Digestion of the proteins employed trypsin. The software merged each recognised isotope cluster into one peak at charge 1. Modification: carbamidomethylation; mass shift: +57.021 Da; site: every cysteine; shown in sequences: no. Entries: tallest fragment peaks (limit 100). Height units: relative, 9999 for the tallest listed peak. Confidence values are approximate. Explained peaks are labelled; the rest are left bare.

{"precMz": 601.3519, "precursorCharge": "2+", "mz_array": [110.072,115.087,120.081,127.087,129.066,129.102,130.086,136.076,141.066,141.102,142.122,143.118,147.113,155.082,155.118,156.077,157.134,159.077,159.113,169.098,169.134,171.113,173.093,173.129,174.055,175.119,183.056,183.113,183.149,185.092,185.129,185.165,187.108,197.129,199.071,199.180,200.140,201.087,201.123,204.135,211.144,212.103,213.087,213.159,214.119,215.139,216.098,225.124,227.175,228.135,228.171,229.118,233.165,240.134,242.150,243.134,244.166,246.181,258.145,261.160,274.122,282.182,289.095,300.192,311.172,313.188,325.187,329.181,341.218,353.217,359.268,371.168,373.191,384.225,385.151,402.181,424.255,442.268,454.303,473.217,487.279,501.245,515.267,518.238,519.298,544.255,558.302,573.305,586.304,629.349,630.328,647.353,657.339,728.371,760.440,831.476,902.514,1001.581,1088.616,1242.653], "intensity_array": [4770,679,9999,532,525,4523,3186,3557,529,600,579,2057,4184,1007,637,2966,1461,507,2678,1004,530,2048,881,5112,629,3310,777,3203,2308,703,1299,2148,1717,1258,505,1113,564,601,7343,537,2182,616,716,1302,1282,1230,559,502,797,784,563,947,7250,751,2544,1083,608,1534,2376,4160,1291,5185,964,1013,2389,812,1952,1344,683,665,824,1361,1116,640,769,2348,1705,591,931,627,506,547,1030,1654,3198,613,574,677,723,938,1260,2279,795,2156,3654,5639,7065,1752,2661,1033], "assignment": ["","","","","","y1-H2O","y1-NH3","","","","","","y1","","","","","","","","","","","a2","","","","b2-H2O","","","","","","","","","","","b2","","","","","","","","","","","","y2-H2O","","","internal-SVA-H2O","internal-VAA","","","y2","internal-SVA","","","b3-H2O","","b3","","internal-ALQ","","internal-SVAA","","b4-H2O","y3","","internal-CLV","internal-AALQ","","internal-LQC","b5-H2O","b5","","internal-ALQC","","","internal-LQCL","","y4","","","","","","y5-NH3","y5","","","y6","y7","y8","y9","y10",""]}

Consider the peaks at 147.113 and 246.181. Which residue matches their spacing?
The residue mass of valine (V) is 99.068, which matches the gap of 99.068.

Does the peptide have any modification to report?
No modification to report.

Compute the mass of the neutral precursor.
1200.689 Da. Working: subtract the proton mass 1.00728 from the m/z, then multiply by 2.

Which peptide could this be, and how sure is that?
ISVAALQCLVK (high)

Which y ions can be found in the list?
y1, y2, y3, y4, y5, y6, y7, y8, y9 and y10.

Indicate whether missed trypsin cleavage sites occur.
Count: 0.

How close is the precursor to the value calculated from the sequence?
The expected m/z is 601.3523, making the error -0.7 ppm.

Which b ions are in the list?
b2, b3 and b5.